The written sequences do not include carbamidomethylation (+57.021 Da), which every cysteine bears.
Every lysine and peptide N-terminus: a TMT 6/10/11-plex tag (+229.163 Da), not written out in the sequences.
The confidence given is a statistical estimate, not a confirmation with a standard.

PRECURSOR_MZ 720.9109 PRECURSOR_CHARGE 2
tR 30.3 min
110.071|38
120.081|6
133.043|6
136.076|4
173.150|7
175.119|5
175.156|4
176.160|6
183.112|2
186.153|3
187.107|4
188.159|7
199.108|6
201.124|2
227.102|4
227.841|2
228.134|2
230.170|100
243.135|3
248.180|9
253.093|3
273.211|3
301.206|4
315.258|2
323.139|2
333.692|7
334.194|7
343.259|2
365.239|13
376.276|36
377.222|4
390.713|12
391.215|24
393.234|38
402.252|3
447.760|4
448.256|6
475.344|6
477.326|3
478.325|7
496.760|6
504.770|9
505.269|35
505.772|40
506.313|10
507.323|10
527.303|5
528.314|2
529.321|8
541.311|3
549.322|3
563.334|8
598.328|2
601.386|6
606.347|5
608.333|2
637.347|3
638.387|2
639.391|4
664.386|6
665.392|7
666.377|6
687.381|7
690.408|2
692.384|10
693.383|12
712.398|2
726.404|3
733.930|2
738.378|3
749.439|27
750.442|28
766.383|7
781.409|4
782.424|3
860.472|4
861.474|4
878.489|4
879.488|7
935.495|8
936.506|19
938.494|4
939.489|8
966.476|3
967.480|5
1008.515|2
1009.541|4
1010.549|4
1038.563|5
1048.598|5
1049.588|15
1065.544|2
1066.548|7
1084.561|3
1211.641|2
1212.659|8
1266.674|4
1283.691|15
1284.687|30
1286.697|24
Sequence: YLGEE[Dehydrated]YVK
Confidence: high
Formula: C63[13C]8H107N11[15N]2O18; Calculated monoisotopic mass: 1439.8066 Da; Backbone bonds with an ion: 6 of 7; Observed mass: 1439.807 Da; Order not fixed by the main ion series: E5-Y6
Annotation:
136.076 Imm-Y
230.170 tag ion
365.239 a1
376.276 y1
393.234 b1
475.344 y2
478.325 a2
506.313 b2
563.334 b3
664.386 a4
692.384 b4
712.398 precursor-NH3 2+
749.439 y4
860.472 y5-H2O
861.474 y5-H2O iso1
878.489 y5
935.495 y6
966.476 b6
1048.598 y7
1065.544 b7

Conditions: Biological source: Homo sapiens. Conditions of this sample: material: vitreous humor. Digest: trypsin. MS/MS on Orbitrap Exploris 480, fragmentation by HCD.